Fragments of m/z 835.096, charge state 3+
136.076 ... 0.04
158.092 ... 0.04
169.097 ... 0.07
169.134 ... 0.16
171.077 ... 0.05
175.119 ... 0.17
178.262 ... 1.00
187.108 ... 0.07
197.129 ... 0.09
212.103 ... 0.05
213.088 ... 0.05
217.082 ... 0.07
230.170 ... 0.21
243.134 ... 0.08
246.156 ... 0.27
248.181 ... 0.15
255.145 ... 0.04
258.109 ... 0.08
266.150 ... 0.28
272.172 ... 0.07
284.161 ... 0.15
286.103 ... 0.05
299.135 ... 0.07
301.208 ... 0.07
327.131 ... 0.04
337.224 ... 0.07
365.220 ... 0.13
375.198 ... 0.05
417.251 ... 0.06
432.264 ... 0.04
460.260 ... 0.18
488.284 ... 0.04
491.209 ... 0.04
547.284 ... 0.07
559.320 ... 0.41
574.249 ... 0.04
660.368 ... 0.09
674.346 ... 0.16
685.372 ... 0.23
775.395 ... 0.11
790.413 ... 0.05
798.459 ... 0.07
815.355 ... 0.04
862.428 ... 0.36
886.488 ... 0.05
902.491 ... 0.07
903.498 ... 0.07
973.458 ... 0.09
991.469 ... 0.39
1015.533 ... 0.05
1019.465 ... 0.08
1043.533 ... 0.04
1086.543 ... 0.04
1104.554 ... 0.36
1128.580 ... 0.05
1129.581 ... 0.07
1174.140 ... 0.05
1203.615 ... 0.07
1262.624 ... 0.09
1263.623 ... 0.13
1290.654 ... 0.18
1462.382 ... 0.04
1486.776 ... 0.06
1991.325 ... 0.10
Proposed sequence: (+229.16)-TEPQLSENLGTSDLELSTSPR, probability 0.99
PTMs: a TMT 6/10/11-plex tag on the N-terminus
Chemical formula: C102[13C]4H176N27[15N]O41
Calculated mass: 2502.2652 Da
Share of listed intensity explained: 26%
Backbone bonds with an ion: 11 of 20
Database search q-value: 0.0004
Order not shown by the fragments: T1-E2, P3-Q4, S6-N8, G10-T11, S12-D13, L14-E15, S17-S19
Identified fragments: 158.092 (y1-NH3); 175.119 (y1); 230.170 (tag ion); 255.145 (y2-NH3); 272.172 (y2); 432.264 (a2); 460.260 (b2); 547.284 (y5); 660.368 (y6); 685.372 (b4); 798.459 (b5); 902.491 (y8); 903.498 (y8 13C); 1086.543 (y10-H2O); 1104.554 (y10); 1128.580 (b8); 1262.624 (y12); 1263.623 (y12 13C)

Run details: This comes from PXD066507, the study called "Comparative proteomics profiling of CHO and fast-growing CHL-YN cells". Derived from Cricetulus griseus. Recorded for this sample: tmt channels: CHO-K1-IgG cells, CHL-YN-IgG cells, lung tissue (triplicates); fraction: 23. Enzyme: trypsin. Acquired on Orbitrap Fusion Lumos with HCD.